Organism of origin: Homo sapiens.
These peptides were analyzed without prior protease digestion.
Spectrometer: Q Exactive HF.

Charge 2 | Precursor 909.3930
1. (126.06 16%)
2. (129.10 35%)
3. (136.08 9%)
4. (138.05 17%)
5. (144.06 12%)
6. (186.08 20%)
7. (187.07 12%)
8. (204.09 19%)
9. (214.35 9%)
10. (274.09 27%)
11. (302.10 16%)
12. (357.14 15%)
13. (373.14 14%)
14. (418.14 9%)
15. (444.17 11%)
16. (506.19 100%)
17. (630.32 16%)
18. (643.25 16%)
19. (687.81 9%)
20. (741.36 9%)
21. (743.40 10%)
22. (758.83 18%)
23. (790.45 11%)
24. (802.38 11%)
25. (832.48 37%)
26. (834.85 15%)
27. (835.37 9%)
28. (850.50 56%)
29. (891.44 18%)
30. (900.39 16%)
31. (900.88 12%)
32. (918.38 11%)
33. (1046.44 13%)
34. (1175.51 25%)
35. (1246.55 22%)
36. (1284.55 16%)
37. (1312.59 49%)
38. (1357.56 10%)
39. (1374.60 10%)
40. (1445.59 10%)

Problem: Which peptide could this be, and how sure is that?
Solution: GEDAAQAEKFQHPGSDM
Match confidence: 99%

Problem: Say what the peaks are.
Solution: 506.19 (y5), 918.38 (y8), 1046.44 (y9), 1246.55 (y11), 1374.60 (y12), 687.81 (y12^2), 1445.59 (y13), 758.83 (y14^2), 187.07 (b2), 302.10 (b3), 373.14 (b4), 444.17 (b5), 643.25 (b7), 900.39 (b9), 1175.51 (b11), 1312.59 (b12), 834.85 (b16^2), 1357.56 (y12-NH3), 900.88 (precursor-NH3^2), 357.14 (internal-PGSD), 835.37 (b16^2 isotope)

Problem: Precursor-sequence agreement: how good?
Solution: By calculation the m/z is 909.3916, which means an error of +1.6 ppm.

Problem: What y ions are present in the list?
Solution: y5, y8, y9, y11, y12, y13 and y14.